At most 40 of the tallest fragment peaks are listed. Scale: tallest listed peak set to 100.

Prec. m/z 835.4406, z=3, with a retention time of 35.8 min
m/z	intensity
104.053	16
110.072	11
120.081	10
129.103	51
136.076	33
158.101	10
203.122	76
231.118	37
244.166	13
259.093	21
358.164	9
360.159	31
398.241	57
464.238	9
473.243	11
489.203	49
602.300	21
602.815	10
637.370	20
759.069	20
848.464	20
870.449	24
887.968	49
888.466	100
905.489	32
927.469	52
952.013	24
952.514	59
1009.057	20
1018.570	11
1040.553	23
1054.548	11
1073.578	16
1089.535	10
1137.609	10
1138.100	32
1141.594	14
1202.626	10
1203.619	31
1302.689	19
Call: no peptide assigned
Measured neutral mass: 2503.300 Da

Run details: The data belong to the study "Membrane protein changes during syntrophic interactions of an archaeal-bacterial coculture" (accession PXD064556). Species listed for the study: Nitratidesulfovibrio vulgaris str. Hildenborough and Methanococcus maripaludis S2. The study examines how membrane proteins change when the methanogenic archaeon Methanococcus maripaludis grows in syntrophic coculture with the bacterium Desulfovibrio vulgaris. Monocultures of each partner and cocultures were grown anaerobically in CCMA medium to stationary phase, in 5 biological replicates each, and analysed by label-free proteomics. Stationary-phase cells pelleted, washed, sonicated in Tris; 100 µg protein reduced, alkylated and trypsin-digested by protein aggregation capture; peptides analysed by EASY nanoLC1000 with Orbitrap Exploris 480 MS/MS, label-free. For digestion, trypsin was used. Spectra were recorded on Orbitrap Exploris 480 using HCD fragmentation.